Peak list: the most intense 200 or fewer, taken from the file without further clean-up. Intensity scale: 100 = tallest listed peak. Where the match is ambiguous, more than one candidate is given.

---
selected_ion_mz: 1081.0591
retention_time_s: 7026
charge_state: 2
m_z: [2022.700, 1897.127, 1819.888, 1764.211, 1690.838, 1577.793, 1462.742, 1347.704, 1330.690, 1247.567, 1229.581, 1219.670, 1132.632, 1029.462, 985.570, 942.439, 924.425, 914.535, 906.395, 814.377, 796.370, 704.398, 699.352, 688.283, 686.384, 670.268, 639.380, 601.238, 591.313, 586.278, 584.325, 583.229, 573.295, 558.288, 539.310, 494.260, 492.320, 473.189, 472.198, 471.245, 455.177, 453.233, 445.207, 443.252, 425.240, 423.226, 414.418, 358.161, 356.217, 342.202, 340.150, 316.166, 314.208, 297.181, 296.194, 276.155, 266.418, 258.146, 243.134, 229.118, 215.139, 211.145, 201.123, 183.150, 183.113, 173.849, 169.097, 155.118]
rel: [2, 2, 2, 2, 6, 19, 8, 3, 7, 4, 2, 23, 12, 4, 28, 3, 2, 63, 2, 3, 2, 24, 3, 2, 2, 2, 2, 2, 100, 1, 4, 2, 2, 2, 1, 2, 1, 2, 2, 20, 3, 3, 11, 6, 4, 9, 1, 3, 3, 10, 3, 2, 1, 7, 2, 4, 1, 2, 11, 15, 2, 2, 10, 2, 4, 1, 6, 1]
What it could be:
#1 N[Deamidated]LIELDDQSFAPILPAFEK (almost certain)
Formula: C100H153N21O32
Bonds covered: 15 of 18
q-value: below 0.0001
From protein: Amidase domain-containing protein (SMACR_00502, A0A8S9A442)
Position in protein: 318-336
Peaks accounted for:
- int. AP, 169.097
- int. PI-CO, 183.150
- a2, 201.123
- int. PI, 211.145
- int. IE-CO, 215.139
- b2, 229.118
- int. IE, 243.134
- y2-H2O, 258.146
- y2, 276.155
- a3, 314.208
- int. FAP, 316.166
- int. ELD-H2O, 340.150
- b3, 342.202
- int. LIE, 356.217
- int. ELD, 358.161
- y3, 423.226
- a4, 443.252
- int. PAFE, 445.207
- b4-H2O, 453.233
- b4, 471.245
- int. ELDD, 473.189
- int. PILPA, 492.320
- y4, 494.260
- y5-H2O, 573.295
- b5, 584.325
- y5, 591.313
- y6-H2O, 686.384
- b6, 699.352
- y6, 704.398
- b7-H2O, 796.370
- b7, 814.377
- y8, 914.535
- b8-H2O, 924.425
- b8, 942.439
- y9, 985.570
- b9, 1029.462
- y10, 1132.632
- y11, 1219.670
- b11-H2O, 1229.581
- b11, 1247.567
- y12-NH3, 1330.690
- y12, 1347.704
- y13, 1462.742
- y14, 1577.793
- y15, 1690.838
- y16, 1819.888

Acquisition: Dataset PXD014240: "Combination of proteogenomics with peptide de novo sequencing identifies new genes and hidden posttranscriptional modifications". The origin of the sample is Sordaria macrospora. Recorded for this sample: strain: R19027 (wild type); genotype: wild type; genome: PRJNA391581; material: mycelium; time: 7 days; medium: BMM liquid medium; method: trypsin digestion, pH 8. The proteins had been digested by trypsin.